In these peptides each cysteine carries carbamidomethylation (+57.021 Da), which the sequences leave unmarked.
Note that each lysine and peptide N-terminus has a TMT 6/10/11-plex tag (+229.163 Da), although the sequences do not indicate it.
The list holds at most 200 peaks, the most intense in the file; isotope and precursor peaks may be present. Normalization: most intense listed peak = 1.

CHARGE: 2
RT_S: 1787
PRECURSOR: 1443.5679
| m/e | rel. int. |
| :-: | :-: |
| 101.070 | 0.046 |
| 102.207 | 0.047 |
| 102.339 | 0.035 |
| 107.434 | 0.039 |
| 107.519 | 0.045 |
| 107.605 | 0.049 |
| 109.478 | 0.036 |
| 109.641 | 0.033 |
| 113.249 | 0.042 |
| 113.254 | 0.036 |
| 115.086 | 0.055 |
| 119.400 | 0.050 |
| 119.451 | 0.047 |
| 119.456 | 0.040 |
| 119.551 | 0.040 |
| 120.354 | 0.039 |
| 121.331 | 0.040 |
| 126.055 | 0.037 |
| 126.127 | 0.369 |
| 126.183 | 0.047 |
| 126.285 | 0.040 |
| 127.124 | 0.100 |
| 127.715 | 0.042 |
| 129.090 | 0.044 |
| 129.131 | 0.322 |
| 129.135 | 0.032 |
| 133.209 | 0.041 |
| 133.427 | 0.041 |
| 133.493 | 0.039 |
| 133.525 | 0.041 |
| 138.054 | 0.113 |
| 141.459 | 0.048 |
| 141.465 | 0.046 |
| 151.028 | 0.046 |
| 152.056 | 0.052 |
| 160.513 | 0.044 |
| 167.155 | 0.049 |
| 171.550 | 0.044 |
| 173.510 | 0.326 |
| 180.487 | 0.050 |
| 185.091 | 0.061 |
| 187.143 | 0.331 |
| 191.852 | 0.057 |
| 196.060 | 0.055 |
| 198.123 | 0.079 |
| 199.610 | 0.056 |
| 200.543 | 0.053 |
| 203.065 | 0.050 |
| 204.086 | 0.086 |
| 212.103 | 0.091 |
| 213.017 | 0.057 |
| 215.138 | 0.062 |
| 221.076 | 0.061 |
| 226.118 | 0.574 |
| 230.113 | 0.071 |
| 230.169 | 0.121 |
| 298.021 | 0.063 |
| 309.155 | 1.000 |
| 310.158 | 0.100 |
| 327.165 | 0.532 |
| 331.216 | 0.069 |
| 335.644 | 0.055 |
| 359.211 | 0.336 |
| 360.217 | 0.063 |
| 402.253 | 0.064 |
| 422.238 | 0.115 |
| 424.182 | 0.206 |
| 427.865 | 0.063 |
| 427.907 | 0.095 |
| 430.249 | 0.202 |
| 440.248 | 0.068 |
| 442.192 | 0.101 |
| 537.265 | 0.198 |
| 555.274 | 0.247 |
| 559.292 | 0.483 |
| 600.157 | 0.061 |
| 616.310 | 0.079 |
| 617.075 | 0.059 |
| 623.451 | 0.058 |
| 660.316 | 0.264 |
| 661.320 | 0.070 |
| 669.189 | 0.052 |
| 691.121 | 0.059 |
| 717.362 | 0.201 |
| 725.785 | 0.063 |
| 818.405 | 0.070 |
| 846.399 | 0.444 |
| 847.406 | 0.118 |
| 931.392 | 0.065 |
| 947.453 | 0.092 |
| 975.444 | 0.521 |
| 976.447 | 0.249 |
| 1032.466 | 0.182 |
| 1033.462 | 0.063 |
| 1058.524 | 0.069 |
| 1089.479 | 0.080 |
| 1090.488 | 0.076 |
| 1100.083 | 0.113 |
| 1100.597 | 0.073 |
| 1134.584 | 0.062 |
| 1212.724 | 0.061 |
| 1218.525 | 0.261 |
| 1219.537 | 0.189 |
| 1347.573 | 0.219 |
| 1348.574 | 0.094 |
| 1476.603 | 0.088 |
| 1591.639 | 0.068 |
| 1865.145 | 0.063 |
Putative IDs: {"EAEGTEEGGEEEDDEEM[Oxidation]DPQTIDS": 0.99}
Modifications: oxidation on M17
Elemental formula: C110[13C]4H173N26[15N]O58S
Precursor mass error: -1.1 ppm
Measured neutral mass: 2885.121 Da
Cleavage: one end was not made by the enzyme
Stretches of unproven order: D14-D18, P19-I22, D23-S24
Fragment assignments: [(221.076, "y(2)"), (660.316, "y(6)"), (359.211, "b(1)"), (430.249, "b(2)"), (559.292, "b(3)"), (616.310, "b(4)"), (717.362, "b(5)"), (846.399, "b(6)"), (975.444, "b(7)"), (1032.466, "b(8)"), (1089.479, "b(9)"), (1218.525, "b(10)"), (1347.573, "b(11)"), (1476.603, "b(12)"), (1591.639, "b(13)"), (203.065, "y(2)-H2O"), (331.216, "a(1)"), (402.253, "a(2)"), (818.405, "a(6)"), (947.453, "a(7)"), (309.155, "int(PQT-H2O)"), (327.165, "int(PQT)"), (440.248, "int(PQTI)"), (442.192, "int(DPQT)"), (555.274, "int(PQTID)"), (101.070, "Q immonium"), (230.169, "cleaved tag"), (126.127, "tag reporter"), (127.124, "tag reporter"), (129.131, "tag reporter"), (129.135, "tag reporter"), (310.158, "int(PQT-H2O) iso1"), (360.217, "b(1) iso1"), (661.320, "y(6) iso1"), (847.406, "b(6) iso1"), (976.447, "b(7) iso1"), (1033.462, "b(8) iso1"), (1090.488, "b(9) iso1"), (1219.537, "b(10) iso1"), (1348.574, "b(11) iso1")]

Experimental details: Sample from Homo sapiens. Proteins were digested with trypsin. Run on LTQ Orbitrap, fragmented with HCD.